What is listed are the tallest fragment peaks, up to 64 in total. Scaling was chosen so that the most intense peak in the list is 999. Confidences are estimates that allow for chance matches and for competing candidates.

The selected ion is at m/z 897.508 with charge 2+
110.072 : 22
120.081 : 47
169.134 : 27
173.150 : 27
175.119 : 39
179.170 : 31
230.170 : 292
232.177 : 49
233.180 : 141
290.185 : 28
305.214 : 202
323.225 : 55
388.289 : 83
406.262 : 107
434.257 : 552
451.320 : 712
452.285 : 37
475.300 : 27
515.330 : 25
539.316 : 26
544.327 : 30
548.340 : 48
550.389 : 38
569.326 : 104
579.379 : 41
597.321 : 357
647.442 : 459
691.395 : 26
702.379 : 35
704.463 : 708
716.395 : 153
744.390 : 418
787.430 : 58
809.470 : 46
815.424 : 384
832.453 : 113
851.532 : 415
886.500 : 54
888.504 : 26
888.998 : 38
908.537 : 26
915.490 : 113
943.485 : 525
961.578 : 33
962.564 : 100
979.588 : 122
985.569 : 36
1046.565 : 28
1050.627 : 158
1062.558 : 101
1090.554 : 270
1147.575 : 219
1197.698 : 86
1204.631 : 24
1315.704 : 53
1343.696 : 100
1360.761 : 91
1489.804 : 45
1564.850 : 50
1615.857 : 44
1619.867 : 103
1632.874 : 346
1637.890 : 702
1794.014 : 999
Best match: [TMTpro]-EYFAQFGPVK[TMTpro] [firm]
PTMs: a TMTpro tag on the N-terminus and a TMTpro tag on K10
Bond coverage: 9 of 9
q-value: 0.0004
Source protein: SRA stem-loop-interacting RNA-binding protein, mitochondrial (SLIRP, A0A9F3QTZ5)
Location: 29-38
Organism: Python bivittatus
Measured neutral mass: 1793.001 Da
Peak identities: 120.08 imm. F | 305.21 cleaved tag | 406.26 a1 | 434.26 b1 | 451.32 y1 | 550.39 y2 | 569.33 a2 | 597.32 b2 | 647.44 y3 | 704.46 y4 | 716.40 a3 | 744.39 b3 | 787.43 a4 | 815.42 b4 | 851.53 y5 | 888.50 parent-H2O++ | 889.00 parent-NH3++ | 915.49 a5 | 943.49 b5 | 962.56 y6-NH3 | 979.59 y6 | 1050.63 y7 | 1062.56 a6 | 1090.55 b6 | 1147.58 b7 | 1197.70 y8 | 1315.70 a9 | 1343.70 b9 | 1360.76 y9 | 1794.01 parent

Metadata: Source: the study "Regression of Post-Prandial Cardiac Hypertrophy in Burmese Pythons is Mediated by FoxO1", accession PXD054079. Derived from Python bivittatus. Conditions of this sample: material: heart ventricle tissue; mixed: pooled feeding timepoints (TMT multiplex). Peptides were produced with trypsin as the protease. Which instrument? Q Exactive HF-X. Fragment peaks have been charge-reduced to 1+ wherever their charge could be determined.